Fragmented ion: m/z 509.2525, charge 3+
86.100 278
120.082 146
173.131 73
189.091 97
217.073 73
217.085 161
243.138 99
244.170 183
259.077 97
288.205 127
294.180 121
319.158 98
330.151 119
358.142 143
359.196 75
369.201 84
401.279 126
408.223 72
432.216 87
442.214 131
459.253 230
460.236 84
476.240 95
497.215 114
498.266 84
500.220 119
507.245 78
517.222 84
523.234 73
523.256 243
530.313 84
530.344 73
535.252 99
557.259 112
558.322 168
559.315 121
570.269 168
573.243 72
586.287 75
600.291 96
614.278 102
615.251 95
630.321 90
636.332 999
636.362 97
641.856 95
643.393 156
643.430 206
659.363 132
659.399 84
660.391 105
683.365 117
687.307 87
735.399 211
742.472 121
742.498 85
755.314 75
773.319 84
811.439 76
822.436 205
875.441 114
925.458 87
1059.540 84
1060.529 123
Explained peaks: y2 +FK at 294.180; y3 +N at 408.223; y4 +D at 523.256; y5 +L at 636.332; y6 +V at 735.399; y7 +S at 822.436; b2 +SE at 217.085; y6-H2O 2+ at 359.196; b6-H2O at 615.251; b8-H2O at 773.319; imm F at 120.082
Best hit: SELTDSASVLDNFK
Conf.: good
Other possibilities: nothing close
Formula: C65H104N16O26; Calculated mass: 1524.7308 Da; Error: +3.2 ppm; Cleavages seen: 7 of 13; Precursor neutral mass: 1524.736 Da; Order taken from the database: S1-E2, L3-A7, F13-K14

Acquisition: The sample material stems from Homo sapiens. One-shot shotgun proteome profiling of a human induced pluripotent stem cell line without prefractionation, using a long monolithic silica C18 capillary column and a long gradient. Measurements were made in triplicate to build a customised protein database. Sample details: strain: 201B7 induced pluripotent stem cell line (passage 32); material: cell lysate tryptic digest. The protein sample was treated with trypsin for digestion. Mass spectrometer used: TripleTOF 5600.